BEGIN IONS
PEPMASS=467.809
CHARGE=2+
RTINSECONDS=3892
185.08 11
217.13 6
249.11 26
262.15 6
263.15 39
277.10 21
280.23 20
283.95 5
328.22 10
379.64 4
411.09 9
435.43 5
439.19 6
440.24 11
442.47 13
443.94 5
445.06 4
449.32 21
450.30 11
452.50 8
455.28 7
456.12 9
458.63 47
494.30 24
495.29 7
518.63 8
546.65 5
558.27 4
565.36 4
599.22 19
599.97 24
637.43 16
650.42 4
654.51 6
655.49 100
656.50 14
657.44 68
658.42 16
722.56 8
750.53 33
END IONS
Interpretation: LR(+10.01)PFLLR(+10.01)
Estimated probability: 98%
Modified residues: a heavy SILAC label on R2 and a heavy SILAC label on R7
Chemical formula: C32[13C]12H75N5[15N]8O8
Intensity explained: 46%
Cleavages seen: 4 of 6
Protein match: Uncharacterized protein (NWMN_0807, A0A0H3K7R0)
Location: 19-25
Protein's organism: Staphylococcus aureus
Neutral mass: 933.603 Da
Fragment annotation: y1 (185.08); b2-H2O (262.15); b2-NH3 (263.15); b2 (280.23); y5^2 (328.22); p-H2O^2 (458.63); y4 (558.27); b5 (637.43); y5 (655.49); y5 iso1 (656.50); a6 (722.56); b6 (750.53)

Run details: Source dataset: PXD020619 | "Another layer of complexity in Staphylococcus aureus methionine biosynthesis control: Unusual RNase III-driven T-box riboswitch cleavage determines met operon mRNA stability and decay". Sample from Staphylococcus aureus subsp. aureus str. Newman. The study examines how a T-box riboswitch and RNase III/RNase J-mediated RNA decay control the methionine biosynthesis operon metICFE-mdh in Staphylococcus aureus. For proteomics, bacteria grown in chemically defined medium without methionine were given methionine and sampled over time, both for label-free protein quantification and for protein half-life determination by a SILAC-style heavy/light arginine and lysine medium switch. Protease: trypsin. How were the ions fragmented? By CID. Fragment m/z values are accurate only to about 0.5.